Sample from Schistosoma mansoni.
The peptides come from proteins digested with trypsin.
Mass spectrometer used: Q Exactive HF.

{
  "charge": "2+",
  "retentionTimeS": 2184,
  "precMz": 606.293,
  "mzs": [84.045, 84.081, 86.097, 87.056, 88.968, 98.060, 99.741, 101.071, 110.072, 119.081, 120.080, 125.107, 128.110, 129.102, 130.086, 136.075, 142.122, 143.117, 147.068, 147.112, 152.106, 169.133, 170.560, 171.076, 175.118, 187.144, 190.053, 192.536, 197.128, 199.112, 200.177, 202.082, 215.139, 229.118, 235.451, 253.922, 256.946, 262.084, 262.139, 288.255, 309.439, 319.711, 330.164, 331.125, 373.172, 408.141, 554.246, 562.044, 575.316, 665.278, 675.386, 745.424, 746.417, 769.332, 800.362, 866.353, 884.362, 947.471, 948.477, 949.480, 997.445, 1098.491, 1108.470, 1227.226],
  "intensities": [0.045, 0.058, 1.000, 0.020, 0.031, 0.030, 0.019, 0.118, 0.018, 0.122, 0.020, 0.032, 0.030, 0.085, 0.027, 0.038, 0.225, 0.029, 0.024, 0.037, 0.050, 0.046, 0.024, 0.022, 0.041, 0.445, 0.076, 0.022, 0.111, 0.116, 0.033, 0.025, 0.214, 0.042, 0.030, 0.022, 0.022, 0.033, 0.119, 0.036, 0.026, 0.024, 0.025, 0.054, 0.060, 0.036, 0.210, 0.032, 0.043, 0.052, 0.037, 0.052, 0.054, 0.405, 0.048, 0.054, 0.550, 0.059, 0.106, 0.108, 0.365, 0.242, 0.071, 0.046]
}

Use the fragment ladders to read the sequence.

From precursor m/z 606.293 and charge 2+, the neutral mass comes to 1210.571 Da.

With water plus a proton (19.018) as the starting point, the y ladder from the C-terminus reads:
y1 147.112: +128.094 = K
y2 262.139: +115.027 = D
y4 554.246: +292.107 = a gap that fits E + Y (order open)
y6 769.332: +215.086 = a gap that fits N + T, or Q + S (order open)
y7 884.362: +115.030 = D
y8 997.445: +113.083 = L/I
y9 1098.491: +101.046 = T
From: last y ion; to: whole peptide (MH+); difference: 113.09 = L/I

Putting the steps together: LTLD[215.086][292.107]DK. This is not a full sequence. L stands for leucine or isoleucine, which have the same mass.

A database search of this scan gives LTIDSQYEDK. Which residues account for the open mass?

SQ weighs 215.091, for the gap of 215.086.
YE weighs 292.106, for the gap of 292.107.
The whole peptide comes to 1210.572 Da, against 1210.571 measured.

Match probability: 99%
Identified fragments: 84.045 = imm. E-H2O | 84.081 = imm. K-NH3 | 86.097 = imm. L/I | 101.071 = imm. Q | 129.102 = y1-H2O | 130.086 = y1-NH3 | 136.075 = imm. Y | 147.112 = y1 | 187.144 = a2 | 197.128 = b2-H2O | 215.139 = b2 | 229.118 = int ID | 262.139 = y2 | 330.164 = int TID | 331.125 = int DSQ | 373.172 = y3-H2O | 408.141 = int YED | 554.246 = y4 | 665.278 = y5-NH3 | 769.332 = y6 | 866.353 = y7-H2O | 884.362 = y7 | 997.445 = y8 | 1098.491 = y9